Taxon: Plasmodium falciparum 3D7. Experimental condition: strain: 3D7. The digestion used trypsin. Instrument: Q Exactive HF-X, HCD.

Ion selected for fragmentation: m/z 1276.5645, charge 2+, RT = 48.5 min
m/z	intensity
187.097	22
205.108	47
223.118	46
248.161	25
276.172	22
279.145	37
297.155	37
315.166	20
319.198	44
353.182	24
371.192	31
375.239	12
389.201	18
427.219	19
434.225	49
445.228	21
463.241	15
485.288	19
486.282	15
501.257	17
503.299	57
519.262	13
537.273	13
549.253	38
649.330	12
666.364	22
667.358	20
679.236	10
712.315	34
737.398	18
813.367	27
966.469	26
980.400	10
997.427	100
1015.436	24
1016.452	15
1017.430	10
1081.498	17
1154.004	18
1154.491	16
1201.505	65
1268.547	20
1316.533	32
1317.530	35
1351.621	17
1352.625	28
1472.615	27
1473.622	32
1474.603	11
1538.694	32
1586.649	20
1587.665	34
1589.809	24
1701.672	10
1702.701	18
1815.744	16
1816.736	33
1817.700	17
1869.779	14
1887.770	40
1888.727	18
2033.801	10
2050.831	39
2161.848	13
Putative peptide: VFKQYANDNGVDGEW(+15.99)TYDDATK (0.90)
Error: +0.2 ppm
Explained intensity: 53%
Protein's organism: Streptococcus sp.
Precursor neutral mass: 2551.114 Da
Labelled peaks:
248.161 → y2
276.172 → FK internal
319.198 → y3
375.239 → b3
434.225 → y4
485.288 → b4-H2O
503.299 → b4
549.253 → y5
649.330 → b5-NH3
666.364 → b5
712.315 → y6
737.398 → b6
813.367 → y7
966.469 → b8
997.427 → y8-H2O
1015.436 → y8
1201.505 → y10
1316.533 → y11
1317.530 → y11 M+1
1351.621 → b12
1352.625 → b12 M+1
1472.615 → y13
1473.622 → y13 M+1
1586.649 → y14
1587.665 → y14 M+1
1701.672 → y15
1815.744 → y16
1816.736 → y16 M+1